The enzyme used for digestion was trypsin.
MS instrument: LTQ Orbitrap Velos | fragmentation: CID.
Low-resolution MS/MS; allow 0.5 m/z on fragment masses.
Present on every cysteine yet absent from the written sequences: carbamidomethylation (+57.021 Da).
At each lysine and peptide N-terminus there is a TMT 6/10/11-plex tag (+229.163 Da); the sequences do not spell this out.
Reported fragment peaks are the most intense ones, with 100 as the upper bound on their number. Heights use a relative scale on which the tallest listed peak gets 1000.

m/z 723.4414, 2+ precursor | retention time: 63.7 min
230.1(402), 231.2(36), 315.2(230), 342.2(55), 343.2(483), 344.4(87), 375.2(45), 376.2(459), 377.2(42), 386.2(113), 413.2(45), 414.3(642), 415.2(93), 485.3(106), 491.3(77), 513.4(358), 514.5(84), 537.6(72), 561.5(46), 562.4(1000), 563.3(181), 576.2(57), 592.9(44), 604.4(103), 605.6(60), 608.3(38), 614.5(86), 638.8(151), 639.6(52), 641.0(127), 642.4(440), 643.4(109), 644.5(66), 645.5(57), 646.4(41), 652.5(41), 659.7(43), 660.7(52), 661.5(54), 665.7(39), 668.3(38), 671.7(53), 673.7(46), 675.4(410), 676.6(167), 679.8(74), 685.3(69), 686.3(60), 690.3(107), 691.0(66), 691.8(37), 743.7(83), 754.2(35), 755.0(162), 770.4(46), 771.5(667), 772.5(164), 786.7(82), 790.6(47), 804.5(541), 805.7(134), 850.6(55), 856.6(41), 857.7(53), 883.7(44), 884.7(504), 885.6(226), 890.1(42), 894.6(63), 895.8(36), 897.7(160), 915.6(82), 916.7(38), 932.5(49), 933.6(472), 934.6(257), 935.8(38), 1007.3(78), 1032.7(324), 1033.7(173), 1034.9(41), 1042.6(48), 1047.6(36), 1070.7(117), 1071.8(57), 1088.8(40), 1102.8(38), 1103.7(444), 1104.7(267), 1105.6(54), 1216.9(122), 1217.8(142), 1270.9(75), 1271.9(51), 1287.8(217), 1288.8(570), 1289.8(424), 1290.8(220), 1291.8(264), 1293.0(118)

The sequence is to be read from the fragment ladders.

Precursor m/z 723.4414 at 2+ works out to 1444.868 Da neutral mass.

The y series goes from the C-terminus, and its starting value is water plus a proton (19.018):
y1 376.2: +357.2 = K(+229.16)
y2 562.4: +186.2 = W
y3 675.4: +113.0 = L/I
y4 804.5: +129.1 = E
y5 933.6: +129.1 = E
y6 1032.7: +99.1 = V
y7 1103.7: +71.0 = A
Subtracting the last y ion from MH+: 342.2 = L/I with the terminal +229.16

With a proton (1.007) as the starting point, the b ladder from the N-terminus reads:
b1 343.2: +342.2 = L/I with the terminal +229.16
b2 414.3: +71.1 = A
b3 513.4: +99.1 = V
b4 642.4: +129.0 = E
b5 771.5: +129.1 = E
b7 1070.7: +299.2 = a gap that could be L/I + W
The gap from the last b ion to the whole peptide (MH+, less water) is 357.2, which corresponds to K(+229.16)

Answer: the peptide is LAVEEIWK, with calculated mass 1444.870 Da. Note that the steps do not separate L from I.

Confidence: firm, 99%
Peak labels:
* 315.2 = a1
* 343.2 = b1
* 376.2 = y1
* 377.2 = y1 iso1
* 386.2 = a2
* 414.3 = b2
* 415.2 = b2 iso1
* 485.3 = a3
* 513.4 = b3
* 514.5 = b3 iso1
* 562.4 = y2
* 563.3 = y2 iso1
* 614.5 = a4
* 642.4 = b4
* 643.4 = b4 iso1
* 675.4 = y3
* 676.6 = y3 iso1
* 771.5 = b5
* 772.5 = b5 iso1
* 804.5 = y4
* 805.7 = y4 iso1
* 915.6 = y5-H2O
* 916.7 = y5-H2O iso1
* 933.6 = y5
* 934.6 = y5 iso1
* 1032.7 = y6
* 1033.7 = y6 iso1
* 1070.7 = b7
* 1071.8 = b7 iso1
* 1103.7 = y7
* 1104.7 = y7 iso1